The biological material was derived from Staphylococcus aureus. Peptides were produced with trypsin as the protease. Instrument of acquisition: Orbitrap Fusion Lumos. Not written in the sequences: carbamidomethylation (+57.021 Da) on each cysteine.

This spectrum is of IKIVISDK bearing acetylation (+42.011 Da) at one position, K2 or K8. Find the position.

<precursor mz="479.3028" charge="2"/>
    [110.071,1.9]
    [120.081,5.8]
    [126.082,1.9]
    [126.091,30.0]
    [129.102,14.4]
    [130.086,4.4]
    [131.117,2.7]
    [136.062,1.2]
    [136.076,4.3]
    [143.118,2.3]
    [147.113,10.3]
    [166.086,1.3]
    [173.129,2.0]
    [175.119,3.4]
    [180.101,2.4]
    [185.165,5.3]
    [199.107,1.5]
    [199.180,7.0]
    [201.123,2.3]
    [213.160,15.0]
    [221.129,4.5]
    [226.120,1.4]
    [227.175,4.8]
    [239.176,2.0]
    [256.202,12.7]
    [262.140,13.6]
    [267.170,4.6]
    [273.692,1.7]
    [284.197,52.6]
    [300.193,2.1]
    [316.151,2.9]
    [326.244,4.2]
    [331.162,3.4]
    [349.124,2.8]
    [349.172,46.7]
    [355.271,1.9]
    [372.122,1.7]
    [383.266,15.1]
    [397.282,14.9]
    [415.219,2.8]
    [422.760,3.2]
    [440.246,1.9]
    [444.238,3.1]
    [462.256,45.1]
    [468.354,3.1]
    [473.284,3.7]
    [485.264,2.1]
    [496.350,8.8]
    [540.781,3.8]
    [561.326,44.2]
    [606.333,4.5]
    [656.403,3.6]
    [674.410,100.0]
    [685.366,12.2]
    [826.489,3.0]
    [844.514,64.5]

The site is K2, and the peptide is written IK(ac)IVISDK. Fits K2, not K8: b_2 at 284.197, y_3 at 349.172 and y_6 at 674.410.

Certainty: 90%
Assignments: 147.113 y_1, 262.140 y_2, 349.172 y_3, 462.256 y_4, 561.326 y_5, 674.410 y_6, 844.514 y_7, 422.760 y_7(2+), 284.197 b_2, 397.282 b_3, 496.350 b_4, 129.102 y_1-18, 130.086 y_1-17, 331.162 y_3-18, 656.403 y_6-18, 267.170 b_2-17, 256.202 a_2, 468.354 a_4, 173.129 internal IS-28, 185.165 internal IV-28, 201.123 internal IS, 213.160 internal IV, 300.193 internal VIS, 316.151 internal ISD, 326.244 internal IVI, 383.266 internal K(ac)IV, 415.219 internal VISD, 126.091 imm(K(ac)-17), 143.118 imm(K(ac))